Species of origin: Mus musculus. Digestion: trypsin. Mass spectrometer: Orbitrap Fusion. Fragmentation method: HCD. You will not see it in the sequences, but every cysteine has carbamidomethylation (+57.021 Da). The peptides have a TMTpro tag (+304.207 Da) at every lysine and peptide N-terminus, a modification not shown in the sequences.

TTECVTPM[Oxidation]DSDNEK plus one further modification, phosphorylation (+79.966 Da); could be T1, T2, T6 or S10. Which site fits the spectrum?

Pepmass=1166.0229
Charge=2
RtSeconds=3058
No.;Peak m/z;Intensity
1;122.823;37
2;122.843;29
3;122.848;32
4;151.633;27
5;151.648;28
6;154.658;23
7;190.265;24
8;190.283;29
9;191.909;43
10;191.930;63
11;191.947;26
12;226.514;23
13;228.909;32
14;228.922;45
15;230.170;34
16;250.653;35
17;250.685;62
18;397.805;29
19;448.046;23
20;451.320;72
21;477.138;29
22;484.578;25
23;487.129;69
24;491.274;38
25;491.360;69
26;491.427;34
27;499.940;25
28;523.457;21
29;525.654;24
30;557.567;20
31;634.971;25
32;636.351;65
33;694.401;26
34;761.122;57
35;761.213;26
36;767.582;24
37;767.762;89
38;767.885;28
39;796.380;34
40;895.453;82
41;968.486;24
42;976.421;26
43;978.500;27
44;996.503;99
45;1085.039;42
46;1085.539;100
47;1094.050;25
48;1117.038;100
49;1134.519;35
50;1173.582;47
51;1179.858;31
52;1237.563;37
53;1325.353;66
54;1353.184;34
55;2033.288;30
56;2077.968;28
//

With the modification at S10, the peptide reads TTECVTPM[Oxidation]DS[Phospho]DNEK. S10 fits y5 at 976.421 and b6 at 996.503; the alternative, T6, fails to. The evidence from b3 at 636.351, b5 at 895.453 and b6 at 996.503 fits S10 and not T2. It is S10, and not T1, that fits b3 at 636.351, b5 at 895.453 and b6 at 996.503.

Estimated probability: 0.99
Interpreted peaks: y1 = 451.32; y3 = 694.40; y5 = 976.42; b3 = 636.35; b4 = 796.38; b5 = 895.45; b6 = 996.50; y8-H3PO4 = 1237.56; b6-H2O = 978.50; precursor-H3PO4^2+ = 1117.04